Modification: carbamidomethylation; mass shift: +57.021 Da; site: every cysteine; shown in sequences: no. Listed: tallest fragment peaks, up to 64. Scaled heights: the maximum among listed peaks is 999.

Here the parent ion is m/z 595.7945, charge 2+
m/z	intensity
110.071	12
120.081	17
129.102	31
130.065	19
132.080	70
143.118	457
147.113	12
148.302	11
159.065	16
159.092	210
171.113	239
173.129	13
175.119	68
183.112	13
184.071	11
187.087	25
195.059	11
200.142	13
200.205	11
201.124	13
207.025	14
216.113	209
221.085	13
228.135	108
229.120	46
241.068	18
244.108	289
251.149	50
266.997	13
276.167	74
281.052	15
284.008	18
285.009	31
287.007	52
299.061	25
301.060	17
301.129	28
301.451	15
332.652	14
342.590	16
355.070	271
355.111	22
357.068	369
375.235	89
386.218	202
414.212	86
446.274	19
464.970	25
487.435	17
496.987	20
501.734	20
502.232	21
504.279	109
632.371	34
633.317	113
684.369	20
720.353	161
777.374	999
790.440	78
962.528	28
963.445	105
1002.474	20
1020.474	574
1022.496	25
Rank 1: AVGWGSEEVTR, 0.99
PTMs: none | Elemental formula: C51H79N15O18 | Calculated monoisotopic mass: 1189.5728 Da | Mass error: +1.4 ppm | Matched intensity: 74% | Protein match: Rho GTPase-activating protein 22 (ARHGAP22, Q7Z5H3) | Order not shown by the fragments: A1-V2
Assigned peaks: 143.118 [a2], 159.092 [Imm-W], 171.113 [b2], 173.129 [int(VT-28)], 175.119 [y1], 183.112 [int(VT-18)], 200.142 [a3], 201.124 [int(VT)], 216.113 [int(GW-28)], 228.135 [b3], 229.120 [int(EV)], 244.108 [int(GW)], 276.167 [y2], 301.129 [int(GWG)], 375.235 [y3], 386.218 [a4], 414.212 [b4], 501.734 [y9-18^2], 502.232 [y9-17^2], 504.279 [y4], 633.317 [y5], 720.353 [y6], 777.374 [y7], 963.445 [y8], 1020.474 [y9]

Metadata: Organism(s): Homo sapiens. MS2 fragmentation method: HCD.